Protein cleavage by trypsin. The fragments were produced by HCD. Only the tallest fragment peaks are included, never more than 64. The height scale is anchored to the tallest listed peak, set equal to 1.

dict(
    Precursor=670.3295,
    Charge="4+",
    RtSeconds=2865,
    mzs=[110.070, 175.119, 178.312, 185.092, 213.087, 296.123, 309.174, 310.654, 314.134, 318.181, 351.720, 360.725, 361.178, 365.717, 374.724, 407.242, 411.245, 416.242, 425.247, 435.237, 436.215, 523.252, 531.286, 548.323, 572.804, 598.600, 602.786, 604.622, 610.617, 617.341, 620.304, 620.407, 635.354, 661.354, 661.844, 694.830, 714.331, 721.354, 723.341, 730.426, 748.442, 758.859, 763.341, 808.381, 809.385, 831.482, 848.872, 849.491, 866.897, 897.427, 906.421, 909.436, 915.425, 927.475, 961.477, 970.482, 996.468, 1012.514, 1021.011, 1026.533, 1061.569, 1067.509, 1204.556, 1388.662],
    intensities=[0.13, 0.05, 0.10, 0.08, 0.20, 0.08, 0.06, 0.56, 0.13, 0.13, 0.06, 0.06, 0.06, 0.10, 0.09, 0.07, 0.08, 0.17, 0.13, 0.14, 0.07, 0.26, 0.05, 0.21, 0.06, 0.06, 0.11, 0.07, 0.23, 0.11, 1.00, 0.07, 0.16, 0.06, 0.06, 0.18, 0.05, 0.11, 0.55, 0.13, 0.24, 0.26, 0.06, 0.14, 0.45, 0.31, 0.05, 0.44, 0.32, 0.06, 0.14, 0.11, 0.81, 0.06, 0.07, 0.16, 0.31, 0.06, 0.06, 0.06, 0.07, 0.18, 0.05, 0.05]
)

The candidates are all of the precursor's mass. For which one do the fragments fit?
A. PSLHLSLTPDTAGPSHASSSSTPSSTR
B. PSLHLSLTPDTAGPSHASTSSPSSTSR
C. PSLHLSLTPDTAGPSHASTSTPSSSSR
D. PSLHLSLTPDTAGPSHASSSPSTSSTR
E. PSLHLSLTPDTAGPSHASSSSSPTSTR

C: PSLHLSLTPDTAGPSHASTSTPSSSSR. Matched b and y fragment ions: 25 for A, 28 for B, 32 for C, 26 for D and 25 for E.

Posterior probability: 0.99
Peak labels: 110.070 (H immonium) | 175.119 (y1) | 185.092 (b2) | 213.087 (internal PD) | 309.174 (b6-H2O²⁺) | 310.654 (y6²⁺) | 314.134 (internal TPD) | 318.181 (b6²⁺) | 361.178 (y7²⁺) | 365.717 (b7-H2O²⁺) | 374.724 (b7²⁺) | 407.242 (a4) | 416.242 (b8-H2O²⁺) | 425.247 (b8²⁺) | 435.237 (b4) | 436.215 (y4) | 523.252 (y5) | 531.286 (b10²⁺) | 548.323 (b5) | 572.804 (b11-H2O²⁺) | 602.786 (y12²⁺) | 610.617 (y19³⁺) | 617.341 (b6-H2O) | 620.304 (y6) | 635.354 (b6) | 694.830 (y14²⁺) | 714.331 (y15-H2O²⁺) | 721.354 (y7) | 723.341 (y15²⁺) | 730.426 (b7-H2O) | 748.442 (b7) | 758.859 (y16²⁺) | 808.381 (y8) | 809.385 (y17²⁺) | 831.482 (b8-H2O) | 849.491 (b8) | 866.897 (y18²⁺) | 906.421 (y19-H2O²⁺) | 909.436 (y9) | 915.425 (y19²⁺) | 970.482 (b20-H2O²⁺) | 996.468 (y10) | 1021.011 (b21-H2O²⁺) | 1061.569 (b10) | 1067.509 (y11) | 1204.556 (y12) | 1388.662 (y14)